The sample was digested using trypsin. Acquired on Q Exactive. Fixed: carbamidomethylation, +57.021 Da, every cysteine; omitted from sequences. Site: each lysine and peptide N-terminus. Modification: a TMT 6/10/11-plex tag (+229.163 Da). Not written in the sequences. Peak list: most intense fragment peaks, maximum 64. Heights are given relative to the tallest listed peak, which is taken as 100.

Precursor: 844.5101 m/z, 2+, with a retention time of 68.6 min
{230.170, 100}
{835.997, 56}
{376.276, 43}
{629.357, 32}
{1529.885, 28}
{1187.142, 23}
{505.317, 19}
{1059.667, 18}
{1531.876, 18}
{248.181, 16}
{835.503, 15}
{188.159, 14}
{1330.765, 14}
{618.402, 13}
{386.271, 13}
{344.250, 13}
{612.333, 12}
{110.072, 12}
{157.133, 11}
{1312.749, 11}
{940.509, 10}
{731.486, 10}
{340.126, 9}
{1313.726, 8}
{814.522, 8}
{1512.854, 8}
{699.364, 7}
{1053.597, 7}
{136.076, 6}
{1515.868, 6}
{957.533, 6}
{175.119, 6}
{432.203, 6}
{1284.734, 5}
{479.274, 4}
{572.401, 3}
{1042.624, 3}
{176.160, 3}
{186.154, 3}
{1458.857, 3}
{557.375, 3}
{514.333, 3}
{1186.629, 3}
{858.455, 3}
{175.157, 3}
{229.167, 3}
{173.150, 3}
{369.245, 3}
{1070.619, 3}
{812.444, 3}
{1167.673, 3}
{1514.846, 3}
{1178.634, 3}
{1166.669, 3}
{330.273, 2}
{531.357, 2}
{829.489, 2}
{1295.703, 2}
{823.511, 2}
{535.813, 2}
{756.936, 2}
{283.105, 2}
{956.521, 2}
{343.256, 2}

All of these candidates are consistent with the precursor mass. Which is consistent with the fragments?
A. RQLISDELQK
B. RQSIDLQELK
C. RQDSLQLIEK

C
Per candidate, the matched b and y ions number 4 for A, 8 for B and 14 for C.

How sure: secure
Fragment annotation:
  230.17 intact tag
  836.00 parent-NH3^2
  376.28 y1
  629.36 b3
  505.32 y2
  1059.67 y7
  835.50 parent-H2O^2
  618.40 y3
  386.27 b1
  612.33 b3-NH3
  1312.75 b9
  940.51 b6-NH3
  731.49 y4
  699.36 b4-NH3
  1053.60 b7-NH3
  957.53 b6
  1284.73 y9-H2O
  479.27 b6^2
  1042.62 y7-NH3
  514.33 b2
  1070.62 b7
  812.44 b5-NH3
  1167.67 b8-NH3+i
  1166.67 b8-NH3
  829.49 b5
  1295.70 b9-NH3
  535.81 b7^2